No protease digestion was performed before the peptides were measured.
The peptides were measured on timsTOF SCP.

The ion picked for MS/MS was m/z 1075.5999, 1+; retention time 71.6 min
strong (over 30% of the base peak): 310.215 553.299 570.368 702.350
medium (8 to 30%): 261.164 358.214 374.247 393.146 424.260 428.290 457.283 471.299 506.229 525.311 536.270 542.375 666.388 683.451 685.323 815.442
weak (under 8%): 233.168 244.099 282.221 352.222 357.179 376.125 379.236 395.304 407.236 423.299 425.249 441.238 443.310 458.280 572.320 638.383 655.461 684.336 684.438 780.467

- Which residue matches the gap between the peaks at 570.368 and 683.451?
  The residue mass of leucine or isoleucine (L/I) is 113.084, which matches the gap of 113.083.

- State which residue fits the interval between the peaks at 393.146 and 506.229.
  The spacing of 113.083 matches leucine or isoleucine (L/I), whose residue mass is 113.084.

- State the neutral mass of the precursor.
  1074.593 Da. Working: subtract the proton mass 1.00728 from the m/z, then multiply by 1.

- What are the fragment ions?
  393.146 y3; 506.229 y4; 702.350 y6; 815.442 y7; 261.164 b2; 374.247 b3; 471.299 b4; 570.368 b5; 683.451 b6; 684.336 y6-H2O; 685.323 y6-NH3; 780.467 b7-NH3; 233.168 a2; 443.310 a4; 542.375 a5; 655.461 a6; 244.099 NE internal; 310.215 LPV internal; 357.179 INE internal; 423.299 LLPV internal; 424.260 PVIN internal; 553.299 PVINE internal

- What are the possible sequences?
  FLLPVINEM, confident, 99%